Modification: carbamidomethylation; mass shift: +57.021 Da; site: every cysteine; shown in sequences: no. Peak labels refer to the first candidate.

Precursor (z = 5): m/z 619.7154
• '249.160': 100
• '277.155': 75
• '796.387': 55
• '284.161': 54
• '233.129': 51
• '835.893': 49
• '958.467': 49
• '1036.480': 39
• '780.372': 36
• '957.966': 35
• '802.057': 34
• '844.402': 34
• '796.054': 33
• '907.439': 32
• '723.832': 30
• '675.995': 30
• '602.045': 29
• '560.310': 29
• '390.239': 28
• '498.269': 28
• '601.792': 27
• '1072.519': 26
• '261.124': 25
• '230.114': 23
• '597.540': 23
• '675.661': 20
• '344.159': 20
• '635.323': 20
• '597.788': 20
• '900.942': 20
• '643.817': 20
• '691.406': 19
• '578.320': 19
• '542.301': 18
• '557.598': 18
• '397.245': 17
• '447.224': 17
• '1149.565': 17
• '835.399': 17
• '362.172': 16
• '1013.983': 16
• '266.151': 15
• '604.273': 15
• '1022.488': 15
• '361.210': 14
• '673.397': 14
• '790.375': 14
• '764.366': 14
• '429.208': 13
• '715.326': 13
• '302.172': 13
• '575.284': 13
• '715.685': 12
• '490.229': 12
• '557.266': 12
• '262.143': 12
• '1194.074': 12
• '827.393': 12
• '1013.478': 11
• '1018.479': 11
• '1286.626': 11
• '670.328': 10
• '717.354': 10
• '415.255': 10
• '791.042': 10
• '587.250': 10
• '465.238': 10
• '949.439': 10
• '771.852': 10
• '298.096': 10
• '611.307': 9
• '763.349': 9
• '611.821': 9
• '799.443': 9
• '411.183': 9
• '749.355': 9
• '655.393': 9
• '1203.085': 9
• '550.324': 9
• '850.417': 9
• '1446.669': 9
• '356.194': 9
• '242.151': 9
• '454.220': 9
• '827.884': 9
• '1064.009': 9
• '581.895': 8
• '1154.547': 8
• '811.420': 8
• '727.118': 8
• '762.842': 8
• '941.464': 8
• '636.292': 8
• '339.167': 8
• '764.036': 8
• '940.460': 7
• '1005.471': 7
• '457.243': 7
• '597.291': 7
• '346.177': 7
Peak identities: 262.14 [y2]; 361.21 [y3]; 498.27 [y4]; 635.32 [y5]; 850.42 [y7]; 907.44 [y8]; 454.22 [y8 2+]; 1036.48 [y9]; 1149.57 [y10]; 575.28 [y10 2+]; 1286.63 [y11]; 643.82 [y11 2+]; 1446.67 [y12]; 723.83 [y12 2+]; 780.37 [y13 2+]; 844.40 [y14 2+]; 900.94 [y15 2+]; 957.97 [y16 2+]; 1072.52 [y18 2+]; 802.06 [y20 3+]; 277.16 [b2]; 390.24 [b3]; 578.32 [b5]; 691.41 [b6]; 1018.48 [y9-H2O]; 715.33 [y12-NH3 2+]; 771.85 [y13-NH3 2+]; 835.40 [y14-H2O 2+]; 835.89 [y14-NH3 2+]; 1013.48 [y17-NH3 2+]; 1064.01 [y18-NH3 2+]; 1194.07 [y20-NH3 2+]; 560.31 [b5-H2O]; 673.40 [b6-H2O]; 249.16 [a2]; 550.32 [a5]; 230.11 [TQ internal]; 233.13 [PY-CO internal]; 242.15 [IQ internal]; 261.12 [PY internal]; 284.16 [IST-H2O internal]; 298.10 [CH internal]; 302.17 [IST internal]; 344.16 [TQN internal]; 356.19 [QNI internal]; 362.17 [PYT internal]; 411.18 [ICH internal]; 415.26 [ISTL internal]; 457.24 [TQNI internal]; 465.24 [YIST internal]; 490.23 [PYTQ internal]; 604.27 [PYTQN internal]; 717.35 [PYTQNI internal]; 958.47 [y16 2+ isotope]; 1013.98 [y17-NH3 2+ isotope]
ID: IYISTLPYTQNIQICHIEGSQHHVDK
Estimated probability: 0.99
Mods: only the fixed ones; Precursor error: +2.1 ppm; Matched intensity: 66%; From protein: A-kinase anchor protein 1, mitochondrial (Akap1, O08715); Protein positions: 595-620; Taxon: Mus musculus; Precursor neutral mass: 3093.541 Da

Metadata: Origin (species): Mus musculus. The sample: strain: B16F10; material: cells; genotype: stable expression of TurboID-MFN2; extract: streptavidin pull-down of biotinylated proteins. The proteins had been digested by trypsin. The measurements used Q Exactive as the mass spectrometer and HCD for fragmentation.